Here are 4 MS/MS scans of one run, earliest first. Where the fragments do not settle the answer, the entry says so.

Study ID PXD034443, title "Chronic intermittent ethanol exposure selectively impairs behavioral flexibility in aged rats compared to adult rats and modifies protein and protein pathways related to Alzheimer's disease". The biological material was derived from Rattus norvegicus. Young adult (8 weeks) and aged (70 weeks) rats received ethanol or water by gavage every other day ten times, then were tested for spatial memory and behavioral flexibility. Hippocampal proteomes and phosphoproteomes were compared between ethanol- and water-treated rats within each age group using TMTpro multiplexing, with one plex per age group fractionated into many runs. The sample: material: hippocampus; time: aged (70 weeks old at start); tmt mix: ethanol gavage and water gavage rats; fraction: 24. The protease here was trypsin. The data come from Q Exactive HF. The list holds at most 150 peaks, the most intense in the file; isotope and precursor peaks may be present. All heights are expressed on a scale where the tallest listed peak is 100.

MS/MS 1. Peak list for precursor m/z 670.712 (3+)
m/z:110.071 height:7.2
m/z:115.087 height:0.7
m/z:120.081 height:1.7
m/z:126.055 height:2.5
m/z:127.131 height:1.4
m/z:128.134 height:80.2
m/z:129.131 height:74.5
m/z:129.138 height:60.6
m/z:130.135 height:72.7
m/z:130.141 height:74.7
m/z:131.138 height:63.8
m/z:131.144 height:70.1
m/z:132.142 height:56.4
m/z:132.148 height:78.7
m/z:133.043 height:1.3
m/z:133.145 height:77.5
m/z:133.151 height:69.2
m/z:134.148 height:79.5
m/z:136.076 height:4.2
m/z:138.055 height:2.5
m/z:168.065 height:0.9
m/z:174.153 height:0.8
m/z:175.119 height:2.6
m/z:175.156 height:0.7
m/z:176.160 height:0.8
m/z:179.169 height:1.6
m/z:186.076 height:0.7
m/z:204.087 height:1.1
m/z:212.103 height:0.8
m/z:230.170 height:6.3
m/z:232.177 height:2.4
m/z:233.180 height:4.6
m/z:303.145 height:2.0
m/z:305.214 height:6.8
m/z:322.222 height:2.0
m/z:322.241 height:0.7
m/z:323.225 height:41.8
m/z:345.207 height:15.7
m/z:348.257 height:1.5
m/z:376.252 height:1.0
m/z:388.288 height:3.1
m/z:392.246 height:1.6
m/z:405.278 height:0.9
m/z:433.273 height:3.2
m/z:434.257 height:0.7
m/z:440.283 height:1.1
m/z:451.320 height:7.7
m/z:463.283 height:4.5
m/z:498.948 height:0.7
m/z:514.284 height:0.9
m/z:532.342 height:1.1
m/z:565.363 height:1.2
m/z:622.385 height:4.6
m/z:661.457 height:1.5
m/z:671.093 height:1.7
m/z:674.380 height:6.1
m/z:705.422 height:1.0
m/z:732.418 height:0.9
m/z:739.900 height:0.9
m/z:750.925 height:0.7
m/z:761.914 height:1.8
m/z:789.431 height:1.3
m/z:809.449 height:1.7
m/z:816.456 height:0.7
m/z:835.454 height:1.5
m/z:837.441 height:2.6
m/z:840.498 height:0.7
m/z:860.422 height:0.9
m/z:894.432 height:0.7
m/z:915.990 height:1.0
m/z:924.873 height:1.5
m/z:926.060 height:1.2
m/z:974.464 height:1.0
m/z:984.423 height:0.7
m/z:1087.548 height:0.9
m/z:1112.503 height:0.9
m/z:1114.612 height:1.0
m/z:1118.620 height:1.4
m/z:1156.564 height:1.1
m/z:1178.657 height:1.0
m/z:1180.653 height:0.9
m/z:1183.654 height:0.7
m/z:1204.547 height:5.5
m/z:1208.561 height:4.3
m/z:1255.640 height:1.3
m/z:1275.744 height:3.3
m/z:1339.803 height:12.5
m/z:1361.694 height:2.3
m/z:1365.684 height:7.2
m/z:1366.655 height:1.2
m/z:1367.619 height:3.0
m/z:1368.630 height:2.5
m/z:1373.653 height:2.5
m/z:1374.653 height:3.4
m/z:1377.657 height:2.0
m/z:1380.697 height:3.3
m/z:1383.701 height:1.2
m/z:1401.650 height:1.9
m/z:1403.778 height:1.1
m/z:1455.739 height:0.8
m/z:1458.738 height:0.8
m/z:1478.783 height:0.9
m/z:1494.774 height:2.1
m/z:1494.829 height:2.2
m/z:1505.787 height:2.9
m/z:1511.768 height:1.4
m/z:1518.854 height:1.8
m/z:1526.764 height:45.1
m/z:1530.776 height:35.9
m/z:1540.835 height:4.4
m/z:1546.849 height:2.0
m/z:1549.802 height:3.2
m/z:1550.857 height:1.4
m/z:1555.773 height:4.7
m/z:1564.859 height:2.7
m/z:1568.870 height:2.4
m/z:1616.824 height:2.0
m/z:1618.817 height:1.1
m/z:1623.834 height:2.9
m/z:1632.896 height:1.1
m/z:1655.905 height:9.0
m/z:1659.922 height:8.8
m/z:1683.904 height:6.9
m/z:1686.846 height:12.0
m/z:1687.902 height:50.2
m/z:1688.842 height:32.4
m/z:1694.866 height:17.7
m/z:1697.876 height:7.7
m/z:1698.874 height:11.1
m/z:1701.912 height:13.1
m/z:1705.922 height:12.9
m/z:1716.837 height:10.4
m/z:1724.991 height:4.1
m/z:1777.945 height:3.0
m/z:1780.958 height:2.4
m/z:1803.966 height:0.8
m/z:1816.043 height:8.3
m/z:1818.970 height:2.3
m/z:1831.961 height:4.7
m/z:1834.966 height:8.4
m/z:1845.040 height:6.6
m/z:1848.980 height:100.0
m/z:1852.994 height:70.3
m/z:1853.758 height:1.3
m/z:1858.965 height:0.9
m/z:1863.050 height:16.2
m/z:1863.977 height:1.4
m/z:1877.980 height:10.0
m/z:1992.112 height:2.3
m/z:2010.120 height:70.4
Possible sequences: no peptide assigned
Observed mass: 2009.114 Da

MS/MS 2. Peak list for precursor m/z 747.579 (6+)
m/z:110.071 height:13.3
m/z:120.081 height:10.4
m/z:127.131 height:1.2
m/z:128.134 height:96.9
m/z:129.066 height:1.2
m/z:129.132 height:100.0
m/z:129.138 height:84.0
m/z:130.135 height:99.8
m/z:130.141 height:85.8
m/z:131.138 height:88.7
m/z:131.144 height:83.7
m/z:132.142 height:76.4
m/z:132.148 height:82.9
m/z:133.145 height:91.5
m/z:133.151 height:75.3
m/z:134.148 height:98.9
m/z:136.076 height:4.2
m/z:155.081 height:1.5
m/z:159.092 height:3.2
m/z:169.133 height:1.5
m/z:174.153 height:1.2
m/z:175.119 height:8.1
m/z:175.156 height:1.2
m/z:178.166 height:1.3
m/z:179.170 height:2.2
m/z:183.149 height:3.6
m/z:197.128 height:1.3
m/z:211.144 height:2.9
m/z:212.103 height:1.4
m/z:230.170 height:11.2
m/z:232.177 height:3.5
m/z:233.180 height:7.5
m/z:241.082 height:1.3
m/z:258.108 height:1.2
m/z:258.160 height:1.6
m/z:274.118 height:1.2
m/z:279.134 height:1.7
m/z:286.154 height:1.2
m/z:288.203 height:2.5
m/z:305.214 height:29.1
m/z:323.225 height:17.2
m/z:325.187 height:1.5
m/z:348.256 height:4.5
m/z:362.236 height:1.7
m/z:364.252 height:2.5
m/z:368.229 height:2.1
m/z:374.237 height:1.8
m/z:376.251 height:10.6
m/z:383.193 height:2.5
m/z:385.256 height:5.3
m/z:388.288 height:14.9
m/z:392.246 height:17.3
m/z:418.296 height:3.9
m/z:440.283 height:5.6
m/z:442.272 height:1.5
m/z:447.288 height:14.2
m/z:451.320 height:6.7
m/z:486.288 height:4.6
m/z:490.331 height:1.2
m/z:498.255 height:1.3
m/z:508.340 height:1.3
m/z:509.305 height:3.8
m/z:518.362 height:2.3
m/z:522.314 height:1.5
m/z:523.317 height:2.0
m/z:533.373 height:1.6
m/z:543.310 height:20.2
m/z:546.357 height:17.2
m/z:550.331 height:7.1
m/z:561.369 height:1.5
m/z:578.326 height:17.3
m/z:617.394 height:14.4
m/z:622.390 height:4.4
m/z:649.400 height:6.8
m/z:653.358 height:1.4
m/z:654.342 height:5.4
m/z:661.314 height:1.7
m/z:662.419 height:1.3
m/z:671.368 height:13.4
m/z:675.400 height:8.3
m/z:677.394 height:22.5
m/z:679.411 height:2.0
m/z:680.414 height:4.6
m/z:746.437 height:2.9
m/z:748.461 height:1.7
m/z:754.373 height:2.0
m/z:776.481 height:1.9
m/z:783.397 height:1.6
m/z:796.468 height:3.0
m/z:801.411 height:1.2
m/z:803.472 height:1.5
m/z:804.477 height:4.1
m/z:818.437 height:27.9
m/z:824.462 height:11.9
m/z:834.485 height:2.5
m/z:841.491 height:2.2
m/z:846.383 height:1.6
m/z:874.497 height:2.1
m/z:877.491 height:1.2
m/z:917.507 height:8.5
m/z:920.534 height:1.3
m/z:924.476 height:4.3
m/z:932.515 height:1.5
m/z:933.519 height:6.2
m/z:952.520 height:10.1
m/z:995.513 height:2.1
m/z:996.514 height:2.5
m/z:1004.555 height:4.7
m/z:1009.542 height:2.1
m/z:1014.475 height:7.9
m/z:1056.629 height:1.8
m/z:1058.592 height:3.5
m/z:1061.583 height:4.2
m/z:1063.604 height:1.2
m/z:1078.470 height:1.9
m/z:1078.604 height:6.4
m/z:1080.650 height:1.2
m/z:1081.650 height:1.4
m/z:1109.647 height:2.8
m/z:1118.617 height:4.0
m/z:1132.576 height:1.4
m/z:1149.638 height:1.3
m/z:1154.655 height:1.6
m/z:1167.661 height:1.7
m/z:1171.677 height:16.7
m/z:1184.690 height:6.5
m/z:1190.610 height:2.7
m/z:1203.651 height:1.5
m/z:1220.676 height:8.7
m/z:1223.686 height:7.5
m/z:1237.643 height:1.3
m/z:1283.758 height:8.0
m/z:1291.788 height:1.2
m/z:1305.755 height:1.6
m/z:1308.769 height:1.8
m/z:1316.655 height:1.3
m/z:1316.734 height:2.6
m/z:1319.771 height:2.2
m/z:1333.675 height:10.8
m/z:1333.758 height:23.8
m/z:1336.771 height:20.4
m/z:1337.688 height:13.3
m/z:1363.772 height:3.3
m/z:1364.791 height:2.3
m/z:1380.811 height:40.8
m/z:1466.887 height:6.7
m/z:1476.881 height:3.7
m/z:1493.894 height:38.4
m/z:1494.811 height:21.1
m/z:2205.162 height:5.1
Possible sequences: none found
Observed mass: 4479.430 Da

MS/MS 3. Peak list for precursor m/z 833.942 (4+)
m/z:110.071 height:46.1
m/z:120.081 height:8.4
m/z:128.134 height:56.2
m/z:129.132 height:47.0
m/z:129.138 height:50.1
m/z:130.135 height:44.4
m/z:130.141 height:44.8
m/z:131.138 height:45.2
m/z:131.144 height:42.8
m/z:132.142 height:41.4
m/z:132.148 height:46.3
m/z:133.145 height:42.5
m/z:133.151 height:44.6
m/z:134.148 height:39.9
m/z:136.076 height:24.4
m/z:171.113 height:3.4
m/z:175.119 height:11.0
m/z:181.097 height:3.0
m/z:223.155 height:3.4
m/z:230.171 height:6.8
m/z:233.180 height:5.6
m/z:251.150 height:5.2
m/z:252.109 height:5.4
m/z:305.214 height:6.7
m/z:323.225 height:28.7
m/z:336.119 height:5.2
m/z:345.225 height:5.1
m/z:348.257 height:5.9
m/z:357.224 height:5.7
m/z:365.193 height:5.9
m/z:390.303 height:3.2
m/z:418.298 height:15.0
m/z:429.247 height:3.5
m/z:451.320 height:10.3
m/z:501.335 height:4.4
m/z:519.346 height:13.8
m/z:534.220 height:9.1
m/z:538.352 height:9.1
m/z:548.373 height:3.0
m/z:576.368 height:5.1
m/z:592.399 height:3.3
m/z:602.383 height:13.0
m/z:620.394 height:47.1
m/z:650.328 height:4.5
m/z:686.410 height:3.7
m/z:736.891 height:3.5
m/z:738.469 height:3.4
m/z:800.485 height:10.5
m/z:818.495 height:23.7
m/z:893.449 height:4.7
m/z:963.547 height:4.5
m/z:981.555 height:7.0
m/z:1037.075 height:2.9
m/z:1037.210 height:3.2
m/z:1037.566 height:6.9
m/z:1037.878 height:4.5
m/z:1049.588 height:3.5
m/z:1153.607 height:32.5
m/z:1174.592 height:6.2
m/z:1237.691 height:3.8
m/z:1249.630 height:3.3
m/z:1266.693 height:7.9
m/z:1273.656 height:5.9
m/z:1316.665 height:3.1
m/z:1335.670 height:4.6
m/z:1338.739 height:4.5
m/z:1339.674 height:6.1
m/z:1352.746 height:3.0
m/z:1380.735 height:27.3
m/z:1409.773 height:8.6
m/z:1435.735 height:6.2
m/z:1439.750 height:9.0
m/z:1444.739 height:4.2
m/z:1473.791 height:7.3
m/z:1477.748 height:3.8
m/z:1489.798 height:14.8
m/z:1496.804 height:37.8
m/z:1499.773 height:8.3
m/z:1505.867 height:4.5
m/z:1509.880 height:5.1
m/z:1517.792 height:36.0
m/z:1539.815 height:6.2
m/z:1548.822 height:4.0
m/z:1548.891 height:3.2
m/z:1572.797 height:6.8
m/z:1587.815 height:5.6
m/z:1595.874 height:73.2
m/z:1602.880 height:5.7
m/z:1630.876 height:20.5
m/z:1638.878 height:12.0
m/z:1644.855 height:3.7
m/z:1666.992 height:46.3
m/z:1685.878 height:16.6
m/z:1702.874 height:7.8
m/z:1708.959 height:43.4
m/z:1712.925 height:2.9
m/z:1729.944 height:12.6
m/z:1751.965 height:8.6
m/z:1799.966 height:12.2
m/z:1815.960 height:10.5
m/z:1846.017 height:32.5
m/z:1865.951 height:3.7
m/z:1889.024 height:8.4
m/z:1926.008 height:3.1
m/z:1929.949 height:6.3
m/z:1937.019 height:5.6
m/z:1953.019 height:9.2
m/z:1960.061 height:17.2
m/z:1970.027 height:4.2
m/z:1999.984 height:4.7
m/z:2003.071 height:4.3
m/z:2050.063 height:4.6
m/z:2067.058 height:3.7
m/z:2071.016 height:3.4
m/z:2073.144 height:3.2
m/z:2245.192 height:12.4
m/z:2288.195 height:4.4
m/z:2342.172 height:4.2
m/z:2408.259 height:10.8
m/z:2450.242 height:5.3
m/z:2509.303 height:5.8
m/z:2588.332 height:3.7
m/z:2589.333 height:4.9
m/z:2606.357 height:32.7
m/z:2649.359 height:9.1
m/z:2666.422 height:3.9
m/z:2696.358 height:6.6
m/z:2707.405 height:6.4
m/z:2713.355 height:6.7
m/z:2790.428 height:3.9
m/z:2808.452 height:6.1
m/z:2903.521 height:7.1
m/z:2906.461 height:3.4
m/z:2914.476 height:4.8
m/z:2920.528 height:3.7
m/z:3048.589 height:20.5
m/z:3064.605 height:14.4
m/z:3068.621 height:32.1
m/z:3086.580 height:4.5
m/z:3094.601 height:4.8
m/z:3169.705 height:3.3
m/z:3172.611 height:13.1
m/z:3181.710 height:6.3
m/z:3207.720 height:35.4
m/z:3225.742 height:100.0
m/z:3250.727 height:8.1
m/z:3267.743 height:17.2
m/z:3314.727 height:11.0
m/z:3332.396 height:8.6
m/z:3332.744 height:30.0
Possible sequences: unidentified
Observed mass: 3331.739 Da

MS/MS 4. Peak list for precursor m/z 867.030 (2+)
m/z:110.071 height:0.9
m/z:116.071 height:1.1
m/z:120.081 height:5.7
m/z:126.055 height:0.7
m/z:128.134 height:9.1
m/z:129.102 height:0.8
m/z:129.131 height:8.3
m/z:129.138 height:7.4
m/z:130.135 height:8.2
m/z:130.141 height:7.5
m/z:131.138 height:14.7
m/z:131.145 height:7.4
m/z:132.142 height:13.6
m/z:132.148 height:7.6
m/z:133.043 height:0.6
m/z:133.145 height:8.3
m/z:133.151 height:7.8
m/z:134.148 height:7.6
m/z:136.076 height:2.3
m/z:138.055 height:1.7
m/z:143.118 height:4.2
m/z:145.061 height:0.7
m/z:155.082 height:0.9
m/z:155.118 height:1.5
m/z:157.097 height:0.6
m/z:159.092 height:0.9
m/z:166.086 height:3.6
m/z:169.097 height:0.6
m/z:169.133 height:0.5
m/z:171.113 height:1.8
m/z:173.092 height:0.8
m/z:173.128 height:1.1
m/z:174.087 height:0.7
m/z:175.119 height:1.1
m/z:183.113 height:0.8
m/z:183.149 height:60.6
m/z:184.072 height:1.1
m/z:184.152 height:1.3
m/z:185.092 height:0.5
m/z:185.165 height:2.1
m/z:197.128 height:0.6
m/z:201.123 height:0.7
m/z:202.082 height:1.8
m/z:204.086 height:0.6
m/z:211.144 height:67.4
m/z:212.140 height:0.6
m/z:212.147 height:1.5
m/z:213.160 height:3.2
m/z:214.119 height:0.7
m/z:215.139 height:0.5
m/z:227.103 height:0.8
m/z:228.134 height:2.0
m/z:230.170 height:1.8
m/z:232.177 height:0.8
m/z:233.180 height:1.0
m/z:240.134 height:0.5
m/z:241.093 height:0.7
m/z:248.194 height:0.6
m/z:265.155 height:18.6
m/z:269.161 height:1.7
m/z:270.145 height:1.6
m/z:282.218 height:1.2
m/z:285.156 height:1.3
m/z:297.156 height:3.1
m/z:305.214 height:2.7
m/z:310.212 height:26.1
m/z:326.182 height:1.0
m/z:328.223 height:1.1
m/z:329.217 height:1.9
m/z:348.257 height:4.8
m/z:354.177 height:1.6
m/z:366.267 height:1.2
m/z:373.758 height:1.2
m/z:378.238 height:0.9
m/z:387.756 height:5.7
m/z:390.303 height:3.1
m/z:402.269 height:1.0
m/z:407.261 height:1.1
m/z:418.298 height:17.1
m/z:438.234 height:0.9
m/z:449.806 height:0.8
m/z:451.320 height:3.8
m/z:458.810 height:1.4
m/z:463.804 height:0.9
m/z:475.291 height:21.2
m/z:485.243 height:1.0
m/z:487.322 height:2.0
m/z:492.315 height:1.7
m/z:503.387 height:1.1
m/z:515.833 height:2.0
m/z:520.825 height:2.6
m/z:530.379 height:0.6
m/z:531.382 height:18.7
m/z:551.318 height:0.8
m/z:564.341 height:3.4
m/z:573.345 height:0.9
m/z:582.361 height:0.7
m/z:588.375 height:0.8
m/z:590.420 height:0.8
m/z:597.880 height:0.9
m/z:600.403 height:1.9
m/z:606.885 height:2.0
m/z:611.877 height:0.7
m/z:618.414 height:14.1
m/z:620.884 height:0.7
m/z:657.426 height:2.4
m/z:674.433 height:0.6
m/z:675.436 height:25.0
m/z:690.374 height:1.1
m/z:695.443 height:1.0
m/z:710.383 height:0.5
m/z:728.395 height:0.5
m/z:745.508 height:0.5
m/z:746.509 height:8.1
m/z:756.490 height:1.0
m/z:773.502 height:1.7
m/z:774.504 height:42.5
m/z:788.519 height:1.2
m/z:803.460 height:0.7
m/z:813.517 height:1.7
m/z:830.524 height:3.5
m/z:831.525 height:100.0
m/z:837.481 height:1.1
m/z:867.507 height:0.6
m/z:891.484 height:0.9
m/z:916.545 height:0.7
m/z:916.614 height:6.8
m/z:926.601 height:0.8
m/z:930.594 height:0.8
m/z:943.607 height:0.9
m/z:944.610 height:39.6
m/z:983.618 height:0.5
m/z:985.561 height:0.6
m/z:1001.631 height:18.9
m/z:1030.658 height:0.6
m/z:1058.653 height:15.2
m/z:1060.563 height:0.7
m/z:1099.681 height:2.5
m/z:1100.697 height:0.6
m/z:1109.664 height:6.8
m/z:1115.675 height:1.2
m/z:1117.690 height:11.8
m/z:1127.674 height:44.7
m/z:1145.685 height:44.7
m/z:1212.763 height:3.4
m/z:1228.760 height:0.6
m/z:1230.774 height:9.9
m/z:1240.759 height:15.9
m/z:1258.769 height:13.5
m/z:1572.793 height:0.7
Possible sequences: unknown
Observed mass: 1732.045 Da